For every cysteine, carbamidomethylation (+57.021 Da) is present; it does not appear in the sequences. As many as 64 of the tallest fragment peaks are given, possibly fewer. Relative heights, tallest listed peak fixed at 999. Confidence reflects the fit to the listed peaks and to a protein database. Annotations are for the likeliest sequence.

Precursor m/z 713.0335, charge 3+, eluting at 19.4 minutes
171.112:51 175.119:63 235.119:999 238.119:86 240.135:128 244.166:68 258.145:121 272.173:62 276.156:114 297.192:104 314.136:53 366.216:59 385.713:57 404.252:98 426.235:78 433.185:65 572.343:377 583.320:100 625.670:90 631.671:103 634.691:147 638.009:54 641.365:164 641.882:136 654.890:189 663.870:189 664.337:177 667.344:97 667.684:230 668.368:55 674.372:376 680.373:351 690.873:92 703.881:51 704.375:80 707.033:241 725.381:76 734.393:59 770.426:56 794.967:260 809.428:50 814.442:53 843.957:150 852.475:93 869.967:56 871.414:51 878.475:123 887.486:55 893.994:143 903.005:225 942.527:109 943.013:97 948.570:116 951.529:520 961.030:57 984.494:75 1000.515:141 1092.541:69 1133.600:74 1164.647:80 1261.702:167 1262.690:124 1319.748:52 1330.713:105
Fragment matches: 235.119 -> b2; 258.145 -> y2-H2O; 276.156 -> y2; 297.192 -> int(PAK); 314.136 -> int(PTD); 404.252 -> y3; 426.235 -> int(PAKE); 433.185 -> b4-H2O; 572.343 -> y5; 583.320 -> int(PTDIR); 641.365 -> y6-H3PO4; 667.344 -> y17+++; 667.684 -> y17+++ M+1; 680.373 -> parent-H3PO4+++; 690.873 -> b12-H2O++; 707.033 -> parent-H2O+++; 734.393 -> b13-H3PO4++; 794.967 -> y14-H3PO4++; 843.957 -> y14++; 852.475 -> y15-H3PO4++; 903.005 -> y16-H3PO4++; 951.529 -> y17-H3PO4++; 1000.515 -> y17++; 1319.748 -> y12-H3PO4
Interpretation: HPTDIRPPEQVKS[+79.9663]PAKEK (very strong, 99%)
PTMs: phosphorylation on S13; Elemental formula: C90H150N27O31P; Calculated monoisotopic mass: 2136.0729 Da; Precursor error: +2.7 ppm; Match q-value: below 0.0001; Protein's organism: Mus musculus; Precursor neutral mass: 2136.079 Da; Stretches of unproven order: T3-D4, I5-S13, P14-A15, E17-K18

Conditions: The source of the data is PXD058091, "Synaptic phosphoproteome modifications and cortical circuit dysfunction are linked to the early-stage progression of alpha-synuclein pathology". This one is from Mus musculus. Sample conditions: strain: C57; material: sensorimotor cortex homogenate; treatment: monomeric alpha-synuclein (control); time: 3 months post-injection; extract: phosphopeptide enrichment (PolyMAC). Peptides were generated by digestion with trypsin. Fragmentation: HCD; instrument: Orbitrap Fusion Lumos.